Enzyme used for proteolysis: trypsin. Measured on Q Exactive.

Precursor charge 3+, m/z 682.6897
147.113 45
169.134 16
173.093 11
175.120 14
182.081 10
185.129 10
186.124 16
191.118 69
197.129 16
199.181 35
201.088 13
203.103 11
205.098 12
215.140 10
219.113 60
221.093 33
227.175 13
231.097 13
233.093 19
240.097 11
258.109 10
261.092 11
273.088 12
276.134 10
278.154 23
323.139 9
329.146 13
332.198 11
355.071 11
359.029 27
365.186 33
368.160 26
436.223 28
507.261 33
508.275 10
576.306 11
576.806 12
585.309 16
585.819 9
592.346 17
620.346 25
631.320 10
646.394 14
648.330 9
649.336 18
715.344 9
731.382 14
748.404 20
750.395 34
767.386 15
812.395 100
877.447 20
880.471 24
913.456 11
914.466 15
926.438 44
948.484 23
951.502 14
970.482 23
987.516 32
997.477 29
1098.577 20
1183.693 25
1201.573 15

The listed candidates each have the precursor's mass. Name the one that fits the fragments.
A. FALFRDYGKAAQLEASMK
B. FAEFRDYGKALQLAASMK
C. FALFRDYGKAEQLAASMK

Answer: C

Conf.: 99%
Identified fragments: y1 147.11, internal-AE-CO 173.09, internal-AL 185.13, internal-GK 186.12, a2 191.12, internal-AE 201.09, b2 219.11, internal-YG 221.09, internal-EQ-H2O 240.10, internal-EQ 258.11, y2 278.15, internal-AEQ 329.15, b3 332.20, y3 365.19, y4 436.22, y5 507.26, b10-H2O²⁺ 576.31, b10-H2O²⁺ iso1 576.81, b10²⁺ 585.31, y6 620.35, y7-NH3 731.38, y7 748.40, b6 750.40, y8 877.45, b7 913.46, y9 948.48, b8 970.48, b9 1098.58